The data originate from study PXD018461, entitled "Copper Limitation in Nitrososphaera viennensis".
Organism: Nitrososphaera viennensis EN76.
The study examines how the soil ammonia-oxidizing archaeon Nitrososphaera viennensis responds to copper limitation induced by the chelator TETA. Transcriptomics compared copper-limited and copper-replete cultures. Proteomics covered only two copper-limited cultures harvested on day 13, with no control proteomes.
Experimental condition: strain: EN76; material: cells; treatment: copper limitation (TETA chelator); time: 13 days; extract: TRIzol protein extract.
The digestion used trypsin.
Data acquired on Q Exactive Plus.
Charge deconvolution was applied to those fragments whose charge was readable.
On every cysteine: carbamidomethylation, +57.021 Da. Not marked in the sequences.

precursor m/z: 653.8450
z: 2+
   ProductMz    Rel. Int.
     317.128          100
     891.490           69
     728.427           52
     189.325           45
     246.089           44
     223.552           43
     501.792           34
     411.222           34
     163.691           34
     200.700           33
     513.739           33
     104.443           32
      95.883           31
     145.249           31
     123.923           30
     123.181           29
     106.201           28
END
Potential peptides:
* MNAVYPVADAKK - 0.90
Mods: none | Precursor mass error: +0.3 ppm | Protein: Putative GTP binding protein (NVIE_006170, A0A060HHK9) | Neutral mass: 1305.675 Da
Fragment matches:
246.089: b2
317.128: b3
728.427: y7
891.490: y8